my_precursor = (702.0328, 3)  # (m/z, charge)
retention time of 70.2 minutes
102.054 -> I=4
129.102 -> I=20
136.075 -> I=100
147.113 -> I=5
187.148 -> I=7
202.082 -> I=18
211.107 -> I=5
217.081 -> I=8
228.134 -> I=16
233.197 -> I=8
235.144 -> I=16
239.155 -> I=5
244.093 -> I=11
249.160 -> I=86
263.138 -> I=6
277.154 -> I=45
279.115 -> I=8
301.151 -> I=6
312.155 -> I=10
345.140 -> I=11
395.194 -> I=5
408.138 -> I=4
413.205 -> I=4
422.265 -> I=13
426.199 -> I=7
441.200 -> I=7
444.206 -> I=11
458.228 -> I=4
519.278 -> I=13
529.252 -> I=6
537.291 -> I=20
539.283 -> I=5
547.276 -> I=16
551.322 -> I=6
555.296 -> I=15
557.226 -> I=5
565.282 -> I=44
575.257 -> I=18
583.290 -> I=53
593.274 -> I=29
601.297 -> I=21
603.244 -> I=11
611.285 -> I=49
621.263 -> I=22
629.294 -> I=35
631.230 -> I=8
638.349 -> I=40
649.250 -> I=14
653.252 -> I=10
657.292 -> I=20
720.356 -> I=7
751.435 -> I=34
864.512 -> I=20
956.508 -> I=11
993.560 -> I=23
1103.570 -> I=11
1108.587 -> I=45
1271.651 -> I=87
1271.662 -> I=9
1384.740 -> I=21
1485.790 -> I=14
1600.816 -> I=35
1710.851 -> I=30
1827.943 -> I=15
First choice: IYVQDTIYDELLSEFKK
Assignment confidence: 0.99
Theoretical neutral mass: 2103.0776 Da
Share of listed intensity explained: 59%
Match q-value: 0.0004
Residues whose order the peaks leave open: I1-Y2, V3-Q4, E14-K16
Fragment assignments: y_1 at 147.113, y_4 at 551.322, y_5 at 638.349, y_6 at 751.435, y_7 at 864.512, y_8 at 993.560, y_9 at 1108.587, y_10 at 1271.651, y_11 at 1384.740, y_12 at 1485.790, y_13 at 1600.816, y_15 at 1827.943, b_2 at 277.154, b_6 at 720.356, y_1-H2O at 129.102, y_14-H2O at 1710.851, b_5-H2O at 601.297, a_2 at 249.160, internal DT at 217.081, internal VQ at 228.134, internal YV-CO at 235.144, internal QD at 244.093, internal YV at 263.138, internal QDT at 345.140, internal YDE at 408.138, internal VQDT at 444.206, internal QDTI at 458.228, imm(E) at 102.054, imm(Y) at 136.075

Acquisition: The protein sample was treated with trypsin for digestion.